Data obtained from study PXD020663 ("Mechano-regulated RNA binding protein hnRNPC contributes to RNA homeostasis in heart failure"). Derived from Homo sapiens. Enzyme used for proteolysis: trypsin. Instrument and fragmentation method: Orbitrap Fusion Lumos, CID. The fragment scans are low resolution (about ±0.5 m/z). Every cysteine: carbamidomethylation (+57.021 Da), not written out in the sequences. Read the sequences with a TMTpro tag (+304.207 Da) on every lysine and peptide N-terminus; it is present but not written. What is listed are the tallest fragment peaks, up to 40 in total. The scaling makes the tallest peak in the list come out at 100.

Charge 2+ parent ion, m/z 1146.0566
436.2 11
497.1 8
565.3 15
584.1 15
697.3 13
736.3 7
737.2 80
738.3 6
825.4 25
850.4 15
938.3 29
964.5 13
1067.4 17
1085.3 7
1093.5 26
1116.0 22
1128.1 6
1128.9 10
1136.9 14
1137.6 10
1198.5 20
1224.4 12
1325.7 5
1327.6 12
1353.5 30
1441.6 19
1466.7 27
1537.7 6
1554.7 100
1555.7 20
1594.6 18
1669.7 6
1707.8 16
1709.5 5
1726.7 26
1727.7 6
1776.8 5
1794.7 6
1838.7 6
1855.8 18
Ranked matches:
1. MEGDLNEMEIQLSHANR [99%]
PTMs: only the fixed ones; Formula: C88[13C]7H156N26[15N]2O33S2; Theoretical neutral mass: 2290.1007 Da; Mass error: -0.9 ppm; Share of listed intensity explained: 91%; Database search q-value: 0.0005; Precursor neutral mass: 2290.099 Da
Ions assigned:
ion	m/z
y4+	497.1
y5+	584.1
y6+	697.3
y7+	825.4
y8+	938.3
y9+	1067.4
y10+	1198.5
y11+	1327.6
y12+	1441.6
y13+	1554.7
y14+	1669.7
y15+	1726.7
y16+	1855.8
b1+	436.2
b2+	565.3
b4+	737.2
b5+	850.4
b6+	964.5
b7+	1093.5
b8+	1224.4
b9+	1353.5
b10+	1466.7
b11+	1594.6
b12+	1707.8
b13+	1794.7
y13-NH3+	1537.7
y16-NH3+	1838.7
b13-H2O+	1776.8
a9+	1325.7
p-H2O++	1136.9
b4+ isotope	738.3
y13+ isotope	1555.7
y15+ isotope	1727.7